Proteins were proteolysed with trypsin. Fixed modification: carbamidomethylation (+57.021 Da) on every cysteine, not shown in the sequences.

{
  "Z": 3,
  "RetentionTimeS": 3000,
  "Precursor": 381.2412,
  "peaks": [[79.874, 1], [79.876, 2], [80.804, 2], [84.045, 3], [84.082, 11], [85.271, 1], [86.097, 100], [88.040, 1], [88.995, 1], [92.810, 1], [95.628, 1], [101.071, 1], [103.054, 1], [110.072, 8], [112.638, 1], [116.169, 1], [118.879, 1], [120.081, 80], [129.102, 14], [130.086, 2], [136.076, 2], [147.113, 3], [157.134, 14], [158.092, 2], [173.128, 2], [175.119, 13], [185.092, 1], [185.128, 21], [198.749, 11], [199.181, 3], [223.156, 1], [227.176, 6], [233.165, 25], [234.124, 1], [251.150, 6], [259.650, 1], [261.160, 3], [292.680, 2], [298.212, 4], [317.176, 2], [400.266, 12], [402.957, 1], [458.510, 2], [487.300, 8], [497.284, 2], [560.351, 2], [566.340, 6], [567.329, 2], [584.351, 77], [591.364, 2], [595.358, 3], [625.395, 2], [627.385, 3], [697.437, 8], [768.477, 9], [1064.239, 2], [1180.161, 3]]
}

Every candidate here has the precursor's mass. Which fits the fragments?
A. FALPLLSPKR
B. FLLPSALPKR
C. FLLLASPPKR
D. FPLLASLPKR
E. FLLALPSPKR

Select E (FLLALPSPKR).

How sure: very high, 99%
Matched peaks: Imm-K-NH3 = 84.082, Imm-L/I = 86.097, Imm-F = 120.081, int LA-CO = 157.134, y1-NH3 = 158.092, y1 = 175.119, int PS = 185.092, int LA = 185.128, int LL-CO = 199.181, int LL = 227.176, a2 = 233.165, b2 = 261.160, y5 2+ = 292.680, int LLA = 298.212, y3 = 400.266, y4 = 487.300, y5-H2O = 566.340, y5-NH3 = 567.329, y5 = 584.351, y6 = 697.437, y7 = 768.477